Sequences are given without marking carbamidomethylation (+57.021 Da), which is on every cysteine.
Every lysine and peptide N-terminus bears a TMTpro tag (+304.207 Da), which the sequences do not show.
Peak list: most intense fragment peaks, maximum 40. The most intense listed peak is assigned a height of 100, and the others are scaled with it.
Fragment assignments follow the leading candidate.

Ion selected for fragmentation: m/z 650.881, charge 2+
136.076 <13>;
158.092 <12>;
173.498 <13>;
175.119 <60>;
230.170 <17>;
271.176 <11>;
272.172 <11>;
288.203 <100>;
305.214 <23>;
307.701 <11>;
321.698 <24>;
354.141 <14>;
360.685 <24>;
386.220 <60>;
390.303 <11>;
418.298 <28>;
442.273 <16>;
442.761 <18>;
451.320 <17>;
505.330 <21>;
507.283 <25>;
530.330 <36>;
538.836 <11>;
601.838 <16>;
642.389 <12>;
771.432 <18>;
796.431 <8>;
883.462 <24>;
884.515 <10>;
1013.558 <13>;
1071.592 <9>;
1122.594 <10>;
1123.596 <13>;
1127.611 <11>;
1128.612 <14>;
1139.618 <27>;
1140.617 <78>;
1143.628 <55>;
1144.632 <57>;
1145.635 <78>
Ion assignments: 288.203 -> y2; 175.119 -> y1; 386.220 -> b4^2; 530.330 -> y4; 418.298 -> b1; 507.283 -> b6^2; 883.462 -> y7; 305.214 -> intact tag; 505.330 -> b2; 442.761 -> b5^2; 771.432 -> b4; 354.141 -> int SHE; 1013.558 -> b6; 158.092 -> y1-NH3; 642.389 -> b3; 390.303 -> a1; 271.176 -> y2-NH3; 884.515 -> b5; 796.431 -> y6
Suggested sequence: LSHELELR, probability 99%
Molecular formula: C51[13C]7H98N14[15N]2O17 | Calculated mass: 1299.7471 Da | Explained intensity: 49% | Bonds covered: 7 of 7 | Protein: Spectrin beta chain, non-erythrocytic 2 (Sptbn2, Q9QWN8) | Protein positions: 1573-1580 | Observed mass: 1299.747 Da

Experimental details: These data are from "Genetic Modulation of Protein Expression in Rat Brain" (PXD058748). Sampled organism(s): Rattus norvegicus. Experimental condition: material: whole brain. The digestion used trypsin. For these measurements the instrument was Orbitrap Fusion and fragmentation was done by HCD.